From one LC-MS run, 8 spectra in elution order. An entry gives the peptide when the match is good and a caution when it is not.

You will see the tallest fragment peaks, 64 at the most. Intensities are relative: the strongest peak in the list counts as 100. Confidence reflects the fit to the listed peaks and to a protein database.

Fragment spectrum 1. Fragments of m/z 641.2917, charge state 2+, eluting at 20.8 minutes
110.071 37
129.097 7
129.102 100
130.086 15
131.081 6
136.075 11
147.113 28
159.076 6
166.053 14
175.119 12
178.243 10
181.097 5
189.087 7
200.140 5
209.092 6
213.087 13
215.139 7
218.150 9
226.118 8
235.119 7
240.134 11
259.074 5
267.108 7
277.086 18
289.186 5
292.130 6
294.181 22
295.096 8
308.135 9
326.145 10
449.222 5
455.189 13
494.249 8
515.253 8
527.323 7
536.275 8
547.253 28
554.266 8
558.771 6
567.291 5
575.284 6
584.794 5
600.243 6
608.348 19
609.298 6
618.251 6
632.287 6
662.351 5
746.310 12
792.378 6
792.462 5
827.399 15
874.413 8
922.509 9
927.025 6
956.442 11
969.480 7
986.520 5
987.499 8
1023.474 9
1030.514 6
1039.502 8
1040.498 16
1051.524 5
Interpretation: TSHEYQKIEM(+15.99)
Confidence: secure, 99%
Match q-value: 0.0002; Observed mass: 1280.569 Da; Order taken from the database: T1-S2
Assigned peaks:
110.071 37 Imm-H
129.097 7 unknown
129.102 100 unknown
130.086 15 unknown
131.081 6 unknown
136.075 11 Imm-Y
147.113 28 unknown
159.076 6 unknown
166.053 14 y1
175.119 12 unknown
178.243 10 unknown
181.097 5 unknown
189.087 7 b2
200.140 5 unknown
209.092 6 unknown
213.087 13 unknown
215.139 7 unknown
218.150 9 unknown
226.118 8 unknown
235.119 7 unknown
240.134 11 unknown
259.074 5 unknown
267.108 7 unknown
277.086 18 y2-H2O
289.186 5 unknown
292.130 6 unknown
294.181 22 unknown
295.096 8 y2
308.135 9 b3-H2O
326.145 10 b3
449.222 5 unknown
455.189 13 b4
494.249 8 b8 2+
515.253 8 y8-CH4SO 2+
527.323 7 unknown
536.275 8 y4
547.253 28 y8 2+
554.266 8 unknown
558.771 6 b9 2+
567.291 5 unknown
575.284 6 unknown
584.794 5 unknown
600.243 6 b5-H2O
608.348 19 unknown
609.298 6 precursor-CH4SO 2+
618.251 6 b5
632.287 6 precursor-H2O 2+
662.351 5 unknown
746.310 12 b6
792.378 6 unknown
792.462 5 unknown
827.399 15 y6
874.413 8 b7
922.509 9 unknown
927.025 6 unknown
956.442 11 y7
969.480 7 b8-H2O
986.520 5 unknown
987.499 8 b8
1023.474 9 unknown
1030.514 6 unknown
1039.502 8 unknown
1040.498 16 unknown
1051.524 5 unknown

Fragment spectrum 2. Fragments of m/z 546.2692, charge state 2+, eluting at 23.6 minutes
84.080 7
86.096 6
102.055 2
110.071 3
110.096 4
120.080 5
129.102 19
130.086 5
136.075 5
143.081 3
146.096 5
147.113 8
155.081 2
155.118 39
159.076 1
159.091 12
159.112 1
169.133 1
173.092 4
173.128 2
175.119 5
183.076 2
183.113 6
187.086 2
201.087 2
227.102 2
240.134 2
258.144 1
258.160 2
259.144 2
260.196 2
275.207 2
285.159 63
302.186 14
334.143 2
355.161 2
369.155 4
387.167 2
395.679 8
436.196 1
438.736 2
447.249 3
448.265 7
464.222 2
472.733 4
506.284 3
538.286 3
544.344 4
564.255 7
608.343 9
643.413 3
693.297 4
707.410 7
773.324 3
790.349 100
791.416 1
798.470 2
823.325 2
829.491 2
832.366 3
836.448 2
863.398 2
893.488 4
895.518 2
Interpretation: unidentified
Observed mass: 1090.524 Da

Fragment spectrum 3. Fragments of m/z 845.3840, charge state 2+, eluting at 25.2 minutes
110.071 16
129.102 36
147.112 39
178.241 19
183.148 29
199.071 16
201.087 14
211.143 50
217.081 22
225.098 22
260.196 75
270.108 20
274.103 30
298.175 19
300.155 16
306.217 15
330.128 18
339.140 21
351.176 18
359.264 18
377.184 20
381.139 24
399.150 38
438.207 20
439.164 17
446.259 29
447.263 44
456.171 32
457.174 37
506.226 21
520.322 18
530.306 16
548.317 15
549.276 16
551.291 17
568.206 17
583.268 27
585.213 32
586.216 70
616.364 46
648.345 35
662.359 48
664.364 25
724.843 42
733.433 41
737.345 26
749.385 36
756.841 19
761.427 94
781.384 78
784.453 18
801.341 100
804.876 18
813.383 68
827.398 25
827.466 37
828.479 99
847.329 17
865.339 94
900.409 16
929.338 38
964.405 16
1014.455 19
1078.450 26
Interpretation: LPLSHNVPMDEM(+31.99)M(+15.99)K
Confidence: probable, 90%
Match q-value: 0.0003; Observed mass: 1688.753 Da; Order taken from the database: L1-P2, L3-H5, P8-D10, M12-M13
Assigned peaks:
110.071 16 Imm-H
129.102 36 y1-H2O
147.112 39 y1
178.241 19 unknown
183.148 29 a2
199.071 16 unknown
201.087 14 unknown
211.143 50 b2
217.081 22 unknown
225.098 22 unknown
260.196 75 unknown
270.108 20 unknown
274.103 30 unknown
298.175 19 int. PLS
300.155 16 unknown
306.217 15 b3-H2O
330.128 18 unknown
339.140 21 int. SHN
351.176 18 int. HNV
359.264 18 unknown
377.184 20 unknown
381.139 24 unknown
399.150 38 unknown
438.207 20 int. SHNV
439.164 17 y3-H2O
446.259 29 unknown
447.263 44 unknown
456.171 32 y7-H2O 2+
457.174 37 y3
506.226 21 unknown
520.322 18 a5
530.306 16 b5-H2O
548.317 15 b5
549.276 16 int. PLSHN
551.291 17 unknown
568.206 17 y4-H2O
583.268 27 unknown
585.213 32 unknown
586.216 70 y4
616.364 46 unknown
648.345 35 int. PLSHNV
662.359 48 b6
664.364 25 unknown
724.843 42 unknown
733.433 41 a7
737.345 26 unknown
749.385 36 unknown
756.841 19 unknown
761.427 94 b7
781.384 78 unknown
784.453 18 unknown
801.341 100 unknown
804.876 18 unknown
813.383 68 precursor-CH4SO 2+
827.398 25 unknown
827.466 37 unknown
828.479 99 unknown
847.329 17 unknown
865.339 94 y7-CH4SO
900.409 16 unknown
929.338 38 y7
964.405 16 y8-CH4SO
1014.455 19 unknown
1078.450 26 y9-CH4SO

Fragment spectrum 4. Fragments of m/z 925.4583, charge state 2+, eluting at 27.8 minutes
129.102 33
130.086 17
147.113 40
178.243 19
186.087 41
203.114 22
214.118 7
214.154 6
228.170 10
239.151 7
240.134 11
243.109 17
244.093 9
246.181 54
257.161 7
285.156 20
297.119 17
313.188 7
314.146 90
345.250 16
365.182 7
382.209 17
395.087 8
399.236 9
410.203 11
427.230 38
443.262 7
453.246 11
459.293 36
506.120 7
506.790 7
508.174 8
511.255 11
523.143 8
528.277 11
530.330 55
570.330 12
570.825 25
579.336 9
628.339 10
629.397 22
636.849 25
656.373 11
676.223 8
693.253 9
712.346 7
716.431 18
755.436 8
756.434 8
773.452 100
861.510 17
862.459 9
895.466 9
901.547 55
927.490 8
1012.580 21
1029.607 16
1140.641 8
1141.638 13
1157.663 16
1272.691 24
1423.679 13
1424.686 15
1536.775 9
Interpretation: ANQLC(+47.98)DQQKGSVANVVK
Confidence: probable, 90%
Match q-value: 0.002; Observed mass: 1848.902 Da; Order taken from the database: A1-N2
Assigned peaks:
129.102 33 y1-H2O
130.086 17 y1-NH3
147.113 40 y1
178.243 19 unknown
186.087 41 b2
203.114 22 unknown
214.118 7 int. NV
214.154 6 unknown
228.170 10 y2-H2O
239.151 7 unknown
240.134 11 unknown
243.109 17 int. NQ
244.093 9 int. DQ
246.181 54 y2
257.161 7 int. QK
285.156 20 int. VAN
297.119 17 b3-NH3
313.188 7 int. NVV
314.146 90 b3
345.250 16 y3
365.182 7 unknown
382.209 17 unknown
395.087 8 int. C(+47.98)DQ
399.236 9 a4
410.203 11 b4-NH3
427.230 38 b4
443.262 7 unknown
453.246 11 unknown
459.293 36 y4
506.120 7 unknown
506.790 7 y10-NH3 2+
508.174 8 int. QLC(+47.98)D
511.255 11 unknown
523.143 8 int. C(+47.98)DQQ
528.277 11 unknown
530.330 55 y5
570.330 12 y11-H2O 2+
570.825 25 y11-NH3 2+
579.336 9 y11 2+
628.339 10 y12-NH3 2+
629.397 22 y6
636.849 25 y12 2+
656.373 11 unknown
676.223 8 b6-NH3
693.253 9 b6
712.346 7 y13 2+
716.431 18 y7
755.436 8 y8-H2O
756.434 8 unknown
773.452 100 y8
861.510 17 unknown
862.459 9 unknown
895.466 9 unknown
901.547 55 y9
927.490 8 unknown
1012.580 21 y10-NH3
1029.607 16 y10
1140.641 8 y11-NH3
1141.638 13 unknown
1157.663 16 y11
1272.691 24 y12
1423.679 13 y13
1424.686 15 y13 isotope
1536.775 9 y14

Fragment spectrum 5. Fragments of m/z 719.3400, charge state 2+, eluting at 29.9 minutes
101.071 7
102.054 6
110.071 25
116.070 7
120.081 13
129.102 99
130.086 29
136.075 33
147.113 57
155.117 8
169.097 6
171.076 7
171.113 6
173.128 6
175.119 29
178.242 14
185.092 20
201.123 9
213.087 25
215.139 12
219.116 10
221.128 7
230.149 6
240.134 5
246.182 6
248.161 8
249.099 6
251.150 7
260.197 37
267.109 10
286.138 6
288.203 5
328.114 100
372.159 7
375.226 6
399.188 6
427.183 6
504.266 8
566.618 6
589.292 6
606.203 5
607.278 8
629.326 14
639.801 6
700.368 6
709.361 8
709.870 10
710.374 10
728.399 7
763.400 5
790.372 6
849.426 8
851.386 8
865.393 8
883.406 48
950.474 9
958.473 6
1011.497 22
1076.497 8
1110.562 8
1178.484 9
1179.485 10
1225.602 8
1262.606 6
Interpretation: (+26.02)-DADVKYTDEDLK
Confidence: probable, 90%
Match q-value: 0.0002; Observed mass: 1436.665 Da; Order taken from the database: D1-A2, Y6-D8
Assigned peaks:
101.071 7 unknown
102.054 6 Imm-E
110.071 25 unknown
116.070 7 unknown
120.081 13 unknown
129.102 99 y1-H2O
130.086 29 y1-NH3
136.075 33 Imm-Y
147.113 57 y1
155.117 8 unknown
169.097 6 unknown
171.076 7 unknown
171.113 6 unknown
173.128 6 unknown
175.119 29 unknown
178.242 14 unknown
185.092 20 a2
201.123 9 unknown
213.087 25 b2
215.139 12 unknown
219.116 10 unknown
221.128 7 unknown
230.149 6 unknown
240.134 5 unknown
246.182 6 unknown
248.161 8 unknown
249.099 6 unknown
251.150 7 unknown
260.197 37 y2
267.109 10 unknown
286.138 6 int. ADV
288.203 5 unknown
328.114 100 b3
372.159 7 unknown
375.226 6 y3
399.188 6 a4
427.183 6 b4
504.266 8 y4
566.618 6 unknown
589.292 6 unknown
606.203 5 unknown
607.278 8 unknown
629.326 14 unknown
639.801 6 unknown
700.368 6 unknown
709.361 8 unknown
709.870 10 unknown
710.374 10 unknown
728.399 7 unknown
763.400 5 unknown
790.372 6 unknown
849.426 8 unknown
851.386 8 unknown
865.393 8 y7-H2O
883.406 48 y7
950.474 9 unknown
958.473 6 unknown
1011.497 22 y8
1076.497 8 unknown
1110.562 8 y9
1178.484 9 b10
1179.485 10 b10 isotope
1225.602 8 y10
1262.606 6 unknown

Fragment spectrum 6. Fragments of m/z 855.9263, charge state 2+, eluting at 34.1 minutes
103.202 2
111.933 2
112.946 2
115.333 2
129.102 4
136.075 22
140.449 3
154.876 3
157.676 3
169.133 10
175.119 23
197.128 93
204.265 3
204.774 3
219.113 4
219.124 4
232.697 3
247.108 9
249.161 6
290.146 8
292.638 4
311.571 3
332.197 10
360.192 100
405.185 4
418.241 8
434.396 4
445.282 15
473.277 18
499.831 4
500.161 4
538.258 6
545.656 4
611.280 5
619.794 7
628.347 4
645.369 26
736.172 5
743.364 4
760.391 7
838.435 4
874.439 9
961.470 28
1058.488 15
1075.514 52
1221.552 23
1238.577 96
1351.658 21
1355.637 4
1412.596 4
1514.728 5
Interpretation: (+26.02)-LGYIYNSNDNLKDR
Confidence: probable, 90%
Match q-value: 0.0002; Observed mass: 1709.838 Da; Order taken from the database: L1-G2, N10-L11
Assigned peaks:
103.202 2 unknown
111.933 2 unknown
112.946 2 unknown
115.333 2 unknown
129.102 4 unknown
136.075 22 Imm-Y
140.449 3 unknown
154.876 3 unknown
157.676 3 unknown
169.133 10 a2
175.119 23 y1
197.128 93 b2
204.265 3 unknown
204.774 3 unknown
219.113 4 unknown
219.124 4 unknown
232.697 3 unknown
247.108 9 unknown
249.161 6 unknown
290.146 8 y2
292.638 4 unknown
311.571 3 unknown
332.197 10 a3
360.192 100 b3
405.185 4 unknown
418.241 8 y3
434.396 4 unknown
445.282 15 a4
473.277 18 b4
499.831 4 unknown
500.161 4 unknown
538.258 6 y9 2+
545.656 4 unknown
611.280 5 y10-NH3 2+
619.794 7 y10 2+
628.347 4 y5-NH3
645.369 26 y5
736.172 5 unknown
743.364 4 y6-NH3
760.391 7 y6
838.435 4 unknown
874.439 9 y7
961.470 28 y8
1058.488 15 y9-NH3
1075.514 52 y9
1221.552 23 y10-NH3
1238.577 96 y10
1351.658 21 y11
1355.637 4 unknown
1412.596 4 unknown
1514.728 5 y12

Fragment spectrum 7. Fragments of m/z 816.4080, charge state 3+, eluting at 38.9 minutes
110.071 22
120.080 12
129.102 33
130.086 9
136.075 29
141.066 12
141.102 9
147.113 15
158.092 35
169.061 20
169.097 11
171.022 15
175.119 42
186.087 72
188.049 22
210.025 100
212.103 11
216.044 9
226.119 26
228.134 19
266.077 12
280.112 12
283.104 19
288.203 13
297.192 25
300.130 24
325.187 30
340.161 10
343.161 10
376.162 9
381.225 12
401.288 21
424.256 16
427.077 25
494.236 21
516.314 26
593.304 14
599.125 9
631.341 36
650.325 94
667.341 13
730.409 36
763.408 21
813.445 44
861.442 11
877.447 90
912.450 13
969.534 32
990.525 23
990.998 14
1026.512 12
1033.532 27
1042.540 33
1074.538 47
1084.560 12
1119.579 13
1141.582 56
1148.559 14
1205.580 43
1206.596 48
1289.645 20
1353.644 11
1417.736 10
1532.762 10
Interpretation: NANPAGVVQDKM(+15.99)SELNIGVTW(+31.99)R
Confidence: probable, 90%
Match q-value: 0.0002; Observed mass: 2446.202 Da; Order taken from the database: N1-A2, P4-V7, V8-K11, M12-S13, E14-L15, T20-W21
Assigned peaks:
110.071 22 unknown
120.080 12 unknown
129.102 33 unknown
130.086 9 unknown
136.075 29 unknown
141.066 12 unknown
141.102 9 unknown
147.113 15 unknown
158.092 35 a2
169.061 20 b2-NH3
169.097 11 unknown
171.022 15 unknown
175.119 42 y1
186.087 72 b2
188.049 22 unknown
210.025 100 unknown
212.103 11 unknown
216.044 9 unknown
226.119 26 int. PAG
228.134 19 int. AGV
266.077 12 unknown
280.112 12 unknown
283.104 19 b3-NH3
288.203 13 unknown
297.192 25 unknown
300.130 24 b3
325.187 30 int. PAGV
340.161 10 int. NPAG
343.161 10 int. VQD
376.162 9 y2-NH3
381.225 12 unknown
401.288 21 unknown
424.256 16 int. PAGVV
427.077 25 unknown
494.236 21 y3
516.314 26 unknown
593.304 14 y4
599.125 9 unknown
631.341 36 unknown
650.325 94 y5
667.341 13 unknown
730.409 36 unknown
763.408 21 y6
813.445 44 unknown
861.442 11 unknown
877.447 90 y7
912.450 13 y15 2+
969.534 32 unknown
990.525 23 unknown
990.998 14 unknown
1026.512 12 unknown
1033.532 27 unknown
1042.540 33 y19-CH4SO 2+
1074.538 47 y19 2+
1084.560 12 unknown
1119.579 13 y9
1141.582 56 unknown
1148.559 14 unknown
1205.580 43 unknown
1206.596 48 unknown
1289.645 20 y11-CH4SO
1353.644 11 y11
1417.736 10 y12-CH4SO
1532.762 10 y13-CH4SO

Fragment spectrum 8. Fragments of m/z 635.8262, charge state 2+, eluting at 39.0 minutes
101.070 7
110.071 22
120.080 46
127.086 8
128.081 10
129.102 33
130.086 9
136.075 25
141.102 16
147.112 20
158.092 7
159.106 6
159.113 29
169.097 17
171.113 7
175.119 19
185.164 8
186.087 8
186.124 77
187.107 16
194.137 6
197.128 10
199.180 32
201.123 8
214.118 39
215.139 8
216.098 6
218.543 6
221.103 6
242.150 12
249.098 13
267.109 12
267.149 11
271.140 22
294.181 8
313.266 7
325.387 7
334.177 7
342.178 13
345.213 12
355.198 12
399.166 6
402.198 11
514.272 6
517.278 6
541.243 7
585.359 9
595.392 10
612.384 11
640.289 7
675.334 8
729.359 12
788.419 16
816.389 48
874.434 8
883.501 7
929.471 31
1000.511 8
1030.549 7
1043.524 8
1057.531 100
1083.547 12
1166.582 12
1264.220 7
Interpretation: NVGAISFYTE(+14.02)R
Confidence: probable, 85%
Alternatives: another sequence or form (outside chance, 15%)
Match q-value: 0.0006; Observed mass: 1269.638 Da; Order taken from the database: N1-V2, F7-E10
Assigned peaks:
101.070 7 unknown
110.071 22 unknown
120.080 46 Imm-F
127.086 8 unknown
128.081 10 unknown
129.102 33 unknown
130.086 9 unknown
136.075 25 Imm-Y
141.102 16 unknown
147.112 20 unknown
158.092 7 y1-NH3
159.106 6 unknown
159.113 29 unknown
169.097 17 unknown
171.113 7 unknown
175.119 19 y1
185.164 8 unknown
186.087 8 unknown
186.124 77 a2
187.107 16 unknown
194.137 6 unknown
197.128 10 unknown
199.180 32 unknown
201.123 8 int. IS
214.118 39 b2
215.139 8 unknown
216.098 6 unknown
218.543 6 unknown
221.103 6 unknown
242.150 12 int. GAI
249.098 13 unknown
267.109 12 unknown
267.149 11 unknown
271.140 22 b3
294.181 8 unknown
313.266 7 unknown
325.387 7 unknown
334.177 7 unknown
342.178 13 b4
345.213 12 unknown
355.198 12 unknown
399.166 6 unknown
402.198 11 y3-NH3
514.272 6 unknown
517.278 6 unknown
541.243 7 unknown
585.359 9 unknown
595.392 10 unknown
612.384 11 unknown
640.289 7 unknown
675.334 8 unknown
729.359 12 y5
788.419 16 unknown
816.389 48 y6
874.434 8 unknown
883.501 7 unknown
929.471 31 y7
1000.511 8 y8
1030.549 7 unknown
1043.524 8 unknown
1057.531 100 y9
1083.547 12 unknown
1166.582 12 unknown
1264.220 7 unknown

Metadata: The sample was obtained from Prevotella intermedia ATCC 25611 = DSM 20706. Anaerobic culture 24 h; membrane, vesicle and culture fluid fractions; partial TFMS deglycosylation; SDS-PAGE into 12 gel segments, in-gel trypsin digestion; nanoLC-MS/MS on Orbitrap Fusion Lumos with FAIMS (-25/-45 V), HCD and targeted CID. Conditions of this sample: strain: ATCC 25611; medium: brain-heart infusion and tryptic soy broth with hemin, vitamin K and cysteine; time: 24 h growth. The digesting enzyme was trypsin. Which instrument? Orbitrap Fusion Lumos.